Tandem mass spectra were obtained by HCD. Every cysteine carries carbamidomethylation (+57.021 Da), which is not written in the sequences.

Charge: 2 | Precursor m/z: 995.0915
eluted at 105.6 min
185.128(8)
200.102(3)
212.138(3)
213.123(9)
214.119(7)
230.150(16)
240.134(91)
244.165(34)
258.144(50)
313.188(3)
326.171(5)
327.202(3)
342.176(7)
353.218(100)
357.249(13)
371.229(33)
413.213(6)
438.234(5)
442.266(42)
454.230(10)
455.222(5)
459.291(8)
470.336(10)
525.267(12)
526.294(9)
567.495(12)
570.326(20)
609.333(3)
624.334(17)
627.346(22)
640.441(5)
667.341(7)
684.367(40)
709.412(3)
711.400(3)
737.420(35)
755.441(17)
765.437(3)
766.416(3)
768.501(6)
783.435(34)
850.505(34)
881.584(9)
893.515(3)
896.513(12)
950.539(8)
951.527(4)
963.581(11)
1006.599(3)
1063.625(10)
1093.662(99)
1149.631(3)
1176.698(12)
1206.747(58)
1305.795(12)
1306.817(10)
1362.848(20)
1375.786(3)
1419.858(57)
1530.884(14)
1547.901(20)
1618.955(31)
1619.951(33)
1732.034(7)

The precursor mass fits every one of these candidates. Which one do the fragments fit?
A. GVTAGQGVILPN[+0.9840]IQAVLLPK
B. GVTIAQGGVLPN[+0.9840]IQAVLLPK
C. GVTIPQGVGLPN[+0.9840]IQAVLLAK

GVTIAQGGVLPN[+0.9840]IQAVLLPK, candidate B. Matching the b and y ions to the spectrum gives 12 for A, 21 for B and 4 for C.

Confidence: 99%
Peak annotations: internal-IA at 185.128 | internal-AQ at 200.102 | internal-GGV at 214.119 | a3 at 230.150 | b3-H2O at 240.134 | y2 at 244.165 | b3 at 258.144 | internal-IAQ at 313.188 | internal-LPN[+0.9840] at 326.171 | internal-GGVL at 327.202 | internal-QGGV at 342.176 | b4-H2O at 353.218 | y3 at 357.249 | b4 at 371.229 | b5 at 442.266 | internal-PN[+0.9840]IQ at 454.230 | y4 at 470.336 | internal-PN[+0.9840]IQA at 525.267 | b6 at 570.326 | b7-H2O at 609.333 | internal-PN[+0.9840]IQAV at 624.334 | b7 at 627.346 | y6 at 640.441 | b8-NH3 at 667.341 | b8 at 684.367 | a9 at 755.441 | b9-NH3 at 766.416 | y7 at 768.501 | b9 at 783.435 | y8 at 881.584 | b10 at 896.513 | y10 at 1093.662 | y11 at 1206.747 | y13 at 1362.848 | y14 at 1419.858 | y15-NH3 at 1530.884 | y15 at 1547.901 | y16 at 1618.955 | y16 iso1 at 1619.951 | y17 at 1732.034